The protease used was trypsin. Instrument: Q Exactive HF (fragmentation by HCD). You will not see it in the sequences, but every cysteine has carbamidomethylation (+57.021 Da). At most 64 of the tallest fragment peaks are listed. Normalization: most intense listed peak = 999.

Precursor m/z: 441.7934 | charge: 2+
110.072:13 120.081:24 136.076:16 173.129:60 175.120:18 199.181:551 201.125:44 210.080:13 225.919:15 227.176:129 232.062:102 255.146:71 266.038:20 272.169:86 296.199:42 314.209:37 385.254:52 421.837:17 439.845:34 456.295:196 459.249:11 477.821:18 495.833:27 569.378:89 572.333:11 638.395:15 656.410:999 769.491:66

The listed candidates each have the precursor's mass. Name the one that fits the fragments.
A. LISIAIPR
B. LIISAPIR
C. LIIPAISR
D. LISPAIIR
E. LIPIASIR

A
Matches (b and y ions) = 9 for A, 7 for B, 6 for C, 7 for D and 5 for E.

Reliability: high, 99%
Annotation: 175.120 -> y1, 272.169 -> y2, 385.254 -> y3, 456.295 -> y4, 569.378 -> y5, 656.410 -> y6, 769.491 -> y7, 227.176 -> b2, 314.209 -> b3, 255.146 -> y2-NH3, 638.395 -> y6-H2O, 296.199 -> b3-H2O, 199.181 -> a2, 173.129 -> int(IS-CO), 201.125 -> int(IS)